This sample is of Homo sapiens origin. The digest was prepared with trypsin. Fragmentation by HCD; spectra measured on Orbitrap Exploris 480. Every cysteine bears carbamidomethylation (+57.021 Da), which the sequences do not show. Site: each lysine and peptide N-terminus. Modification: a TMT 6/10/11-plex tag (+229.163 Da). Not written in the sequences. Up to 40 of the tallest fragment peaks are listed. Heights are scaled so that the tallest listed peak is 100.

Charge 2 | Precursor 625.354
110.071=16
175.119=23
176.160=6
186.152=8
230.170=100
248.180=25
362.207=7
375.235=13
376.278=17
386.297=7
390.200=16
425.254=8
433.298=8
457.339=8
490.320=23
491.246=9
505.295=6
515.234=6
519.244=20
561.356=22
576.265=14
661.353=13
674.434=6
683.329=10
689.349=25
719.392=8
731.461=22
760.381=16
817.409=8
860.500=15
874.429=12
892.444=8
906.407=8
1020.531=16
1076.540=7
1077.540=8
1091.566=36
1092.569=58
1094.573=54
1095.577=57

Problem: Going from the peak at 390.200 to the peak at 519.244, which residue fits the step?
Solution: The spacing comes out at 129.044. That corresponds to glutamate (E), residue mass 129.043.

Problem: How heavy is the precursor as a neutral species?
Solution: Take the m/z, subtract 1.00728, multiply what remains by 2, and you get 1248.693 Da.

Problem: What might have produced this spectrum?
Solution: CEGLAGGK
How sure: very high

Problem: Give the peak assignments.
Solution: 230.17 is whole tag | 689.35 is b4 | 490.32 is y3 | 561.36 is y4 | 731.46 is y6 | 519.24 is b2 | 376.28 is y1 | 760.38 is b5 | 390.20 is b1 | 860.50 is y7 | 576.27 is b3 | 661.35 is a4 | 874.43 is b7 | 491.25 is a2 | 817.41 is b6 | 433.30 is y2 | 362.21 is a1 | 674.43 is y5

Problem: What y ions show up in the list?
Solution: y1, y2, y3, y4, y5, y6 and y7.